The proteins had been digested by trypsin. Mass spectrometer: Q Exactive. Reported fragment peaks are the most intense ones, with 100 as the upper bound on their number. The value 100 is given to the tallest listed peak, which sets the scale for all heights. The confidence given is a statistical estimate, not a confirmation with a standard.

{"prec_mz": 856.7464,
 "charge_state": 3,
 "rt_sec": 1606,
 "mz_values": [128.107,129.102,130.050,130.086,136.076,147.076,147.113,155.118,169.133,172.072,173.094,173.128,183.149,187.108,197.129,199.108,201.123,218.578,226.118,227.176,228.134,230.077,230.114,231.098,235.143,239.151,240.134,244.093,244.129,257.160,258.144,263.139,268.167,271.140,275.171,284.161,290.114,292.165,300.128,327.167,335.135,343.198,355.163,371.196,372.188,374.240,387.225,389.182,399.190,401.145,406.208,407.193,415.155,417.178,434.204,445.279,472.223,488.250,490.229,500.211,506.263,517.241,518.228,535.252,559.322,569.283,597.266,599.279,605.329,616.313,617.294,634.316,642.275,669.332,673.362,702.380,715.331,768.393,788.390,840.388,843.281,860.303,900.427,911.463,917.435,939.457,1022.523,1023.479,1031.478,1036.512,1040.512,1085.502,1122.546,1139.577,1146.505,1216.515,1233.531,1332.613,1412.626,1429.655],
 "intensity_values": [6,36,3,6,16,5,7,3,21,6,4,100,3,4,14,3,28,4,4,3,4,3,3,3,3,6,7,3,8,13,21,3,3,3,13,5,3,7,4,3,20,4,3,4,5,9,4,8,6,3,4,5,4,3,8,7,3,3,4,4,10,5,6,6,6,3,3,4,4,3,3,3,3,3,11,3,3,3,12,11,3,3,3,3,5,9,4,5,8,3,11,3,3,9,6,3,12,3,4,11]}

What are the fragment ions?
147.113 [y1], 275.171 [y2], 374.240 [y3], 445.279 [y4], 559.322 [y5], 673.362 [y6], 788.390 [y7], 917.435 [y8], 1031.478 [y9], 1146.505 [y10], 1233.531 [y11], 1332.613 [y12], 1429.655 [y13], 715.331 [y13 2+], 201.123 [b2], 258.144 [b3], 372.188 [b4], 535.252 [b5], 634.316 [b6], 1040.512 [b9], 1139.577 [b10], 129.102 [y1-H2O], 130.086 [y1-NH3], 257.160 [y2-H2O], 1216.515 [y11-NH3], 1412.626 [y13-NH3], 240.134 [b3-H2O], 355.163 [b4-NH3], 517.241 [b5-H2O], 518.228 [b5-NH3], 616.313 [b6-H2O], 617.294 [b6-NH3], 1023.479 [b9-NH3], 1122.546 [b10-NH3], 173.128 [a2], 169.133 [int. VP-CO], 172.072 [int. GN], 187.108 [int. VS], 197.129 [int. VP], 228.134 [int. VQ], 230.077 [int. DN], 235.143 [int. YV-CO], 244.093 [int. NE], 244.129 [int. KD], 263.139 [int. YV], 271.140 [int. VGN], 284.161 [int. PVS], 292.165 [int. YK], 300.128 [int. NNA], 335.135 [int. GNY], 343.198 [int. KDV], 399.190 [int. PVSD], 407.193 [int. YKD], 415.155 [int. DNNA], 434.204 [int. VGNY], 506.263 [int. VYKD], 642.275 [int. PVSDNE], 136.076 [imm(Y)]

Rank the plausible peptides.
- TVGNYVYKDVPVSDNEDNNAVQK: 99%